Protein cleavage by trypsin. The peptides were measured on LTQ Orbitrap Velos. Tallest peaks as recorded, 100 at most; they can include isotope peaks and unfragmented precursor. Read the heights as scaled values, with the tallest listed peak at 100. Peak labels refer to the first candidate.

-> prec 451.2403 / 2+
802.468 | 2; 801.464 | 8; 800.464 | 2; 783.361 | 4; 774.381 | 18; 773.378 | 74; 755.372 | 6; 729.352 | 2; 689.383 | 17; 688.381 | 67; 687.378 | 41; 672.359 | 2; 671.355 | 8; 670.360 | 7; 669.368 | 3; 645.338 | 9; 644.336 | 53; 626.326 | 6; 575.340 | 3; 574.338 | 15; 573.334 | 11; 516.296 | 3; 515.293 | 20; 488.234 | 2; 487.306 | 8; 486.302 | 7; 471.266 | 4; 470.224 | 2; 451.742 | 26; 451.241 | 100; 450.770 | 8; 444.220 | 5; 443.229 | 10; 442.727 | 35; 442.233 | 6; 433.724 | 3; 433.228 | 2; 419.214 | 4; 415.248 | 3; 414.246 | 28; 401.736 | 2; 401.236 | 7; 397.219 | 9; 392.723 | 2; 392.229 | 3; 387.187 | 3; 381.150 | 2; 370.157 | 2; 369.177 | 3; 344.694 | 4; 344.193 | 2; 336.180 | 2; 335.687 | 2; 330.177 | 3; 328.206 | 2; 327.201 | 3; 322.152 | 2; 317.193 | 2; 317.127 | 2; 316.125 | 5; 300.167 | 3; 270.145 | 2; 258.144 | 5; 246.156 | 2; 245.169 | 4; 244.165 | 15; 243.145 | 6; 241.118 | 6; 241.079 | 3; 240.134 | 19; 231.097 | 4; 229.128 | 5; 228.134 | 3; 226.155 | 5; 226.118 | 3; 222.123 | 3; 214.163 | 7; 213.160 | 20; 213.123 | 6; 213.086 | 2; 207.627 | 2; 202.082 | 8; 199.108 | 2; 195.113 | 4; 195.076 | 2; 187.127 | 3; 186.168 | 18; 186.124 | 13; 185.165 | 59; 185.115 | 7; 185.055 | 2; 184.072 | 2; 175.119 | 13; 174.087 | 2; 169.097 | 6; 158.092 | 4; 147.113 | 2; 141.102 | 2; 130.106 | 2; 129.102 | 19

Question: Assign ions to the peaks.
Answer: y1 +R (175.119); y2 +A (246.156); y3 +A (317.193); y4 +P (414.246); y4(2+) (207.627); y5 +T (515.293); y6 +E (644.336); y7 +E (773.378); b2 +KE (258.144); b3 +E (387.187); b4 +T (488.234); y1-NH3 (158.092); y2-NH3 (229.128); y3-NH3 (300.167); y4-NH3 (397.219); y6-H2O (626.326); y7-H2O (755.372); b2-H2O (240.134); b2-NH3 (241.118); b3-H2O (369.177); b3-NH3 (370.157); b4-H2O (470.224); p-H2O(2+) (442.233); p-NH3(2+) (442.727); p(2+) (451.241); int. TPA (270.145); y4 isotope (415.248); p-NH3(2+) isotope (443.229); p(2+) isotope (451.742); y5 isotope (516.296); y6 isotope (645.338); y7 isotope (774.381)

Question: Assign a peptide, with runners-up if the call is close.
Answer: KEETPAAR 0.99

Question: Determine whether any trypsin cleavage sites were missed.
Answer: The sequence shows 1: after K1.